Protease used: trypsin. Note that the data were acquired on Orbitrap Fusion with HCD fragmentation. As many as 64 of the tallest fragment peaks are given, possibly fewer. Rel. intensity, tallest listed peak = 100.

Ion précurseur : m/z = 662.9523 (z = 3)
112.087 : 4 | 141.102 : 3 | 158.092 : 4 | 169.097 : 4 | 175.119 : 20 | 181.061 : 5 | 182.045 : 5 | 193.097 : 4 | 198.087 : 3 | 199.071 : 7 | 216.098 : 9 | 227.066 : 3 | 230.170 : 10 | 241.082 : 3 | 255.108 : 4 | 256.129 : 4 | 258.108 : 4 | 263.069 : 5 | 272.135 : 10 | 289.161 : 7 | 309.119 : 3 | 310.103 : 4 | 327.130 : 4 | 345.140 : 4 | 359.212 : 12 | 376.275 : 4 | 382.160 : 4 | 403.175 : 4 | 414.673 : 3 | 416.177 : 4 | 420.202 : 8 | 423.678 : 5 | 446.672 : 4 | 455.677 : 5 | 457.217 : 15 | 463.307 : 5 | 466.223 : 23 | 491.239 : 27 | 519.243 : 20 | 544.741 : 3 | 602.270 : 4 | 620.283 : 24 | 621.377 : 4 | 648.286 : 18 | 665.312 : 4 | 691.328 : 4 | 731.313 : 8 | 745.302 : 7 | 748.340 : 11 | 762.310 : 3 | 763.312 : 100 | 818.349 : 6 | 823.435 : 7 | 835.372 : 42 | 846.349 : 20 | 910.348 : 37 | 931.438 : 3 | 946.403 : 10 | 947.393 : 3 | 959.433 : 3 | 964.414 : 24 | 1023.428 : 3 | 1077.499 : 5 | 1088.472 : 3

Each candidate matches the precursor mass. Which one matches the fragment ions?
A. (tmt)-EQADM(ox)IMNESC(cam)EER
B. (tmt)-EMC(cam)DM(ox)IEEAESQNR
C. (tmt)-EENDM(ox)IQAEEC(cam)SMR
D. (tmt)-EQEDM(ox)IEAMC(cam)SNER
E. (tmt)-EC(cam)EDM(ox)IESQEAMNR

It is E, (tmt)-EC(cam)EDM(ox)IESQEAMNR. Number of matched b and y ions: 2 for A, 3 for B, 2 for C, 2 for D and 15 for E.

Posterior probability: 0.99
Ion assignments:
| m/z | ion |
|---|---|
| 112.087 | immonium R-NH3 |
| 158.092 | y1-NH3+ |
| 175.119 | y1+ |
| 198.087 | int. SQ-H2O |
| 216.098 | int. SQ |
| 230.170 | intact tag |
| 258.108 | int. QE |
| 263.069 | int. DM(ox) |
| 272.135 | y2-NH3+ |
| 289.161 | y2+ |
| 327.130 | int. ESQ-H2O |
| 345.140 | int. ESQ |
| 359.212 | b1+ |
| 403.175 | y3-NH3+ |
| 416.177 | int. SQEA |
| 420.202 | y3+ |
| 491.239 | y4+ |
| 519.243 | b2+ |
| 602.270 | y5-H2O+ |
| 620.283 | y5+ |
| 648.286 | b3+ |
| 731.313 | y6-NH3+ |
| 745.302 | b4-H2O+ |
| 748.340 | y6+ |
| 763.312 | b4+ |
| 818.349 | y7-NH3+ |
| 835.372 | y7+ |
| 846.349 | b5-CH4SO+ |
| 910.348 | b5+ |
| 946.403 | y8-H2O+ |
| 947.393 | y8-NH3+ |
| 959.433 | b6-CH4SO+ |
| 964.414 | y8+ |
| 1023.428 | b6+ |
| 1077.499 | y9+ |
| 1088.472 | b7-CH4SO+ |